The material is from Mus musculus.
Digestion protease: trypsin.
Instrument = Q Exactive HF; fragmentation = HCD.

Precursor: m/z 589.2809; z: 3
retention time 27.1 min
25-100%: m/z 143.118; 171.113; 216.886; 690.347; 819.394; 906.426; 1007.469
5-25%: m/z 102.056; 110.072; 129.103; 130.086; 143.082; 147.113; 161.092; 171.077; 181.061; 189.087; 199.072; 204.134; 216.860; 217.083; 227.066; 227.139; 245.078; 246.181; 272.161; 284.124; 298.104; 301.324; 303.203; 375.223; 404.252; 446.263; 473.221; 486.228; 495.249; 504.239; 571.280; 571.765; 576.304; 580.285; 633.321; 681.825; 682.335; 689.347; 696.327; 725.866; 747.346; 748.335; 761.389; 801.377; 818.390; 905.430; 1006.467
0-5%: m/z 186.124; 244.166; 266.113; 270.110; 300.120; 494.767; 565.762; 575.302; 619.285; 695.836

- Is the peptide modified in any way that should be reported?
  No, nothing to report.

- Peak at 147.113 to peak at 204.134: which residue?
  Between the peaks lies a gap of 57.021, matching glycine (G), for which the residue mass is 57.021.

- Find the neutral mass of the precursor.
  1764.821 Da [(m/z − 1.00728) × 3].

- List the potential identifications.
  EDAANNYARGHYTVGK
Estimated confidence: 0.99
Other possibilities: none

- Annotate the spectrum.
  102.056 → a1
110.072 → imm(H)
129.103 → y1-H2O
130.086 → y1-NH3
147.113 → y1
186.124 → y2-H2O
204.134 → y2
217.083 → a2
227.066 → b2-H2O
245.078 → b2
298.104 → b3-H2O
303.203 → y3
404.252 → y4
494.767 → y9++
576.304 → y10++
633.321 → y11++
681.825 → y12-NH3++
690.347 → y12++
725.866 → y13++
761.389 → y7
Likely interfering peptide: GITSENEAEVK, 2+, precursor 588.79. Ions: b2 171.113, y2 246.181, b3 272.161, y3 375.223, y4 446.263, y5 575.302, y6 689.347, y7 818.390, y9 1006.467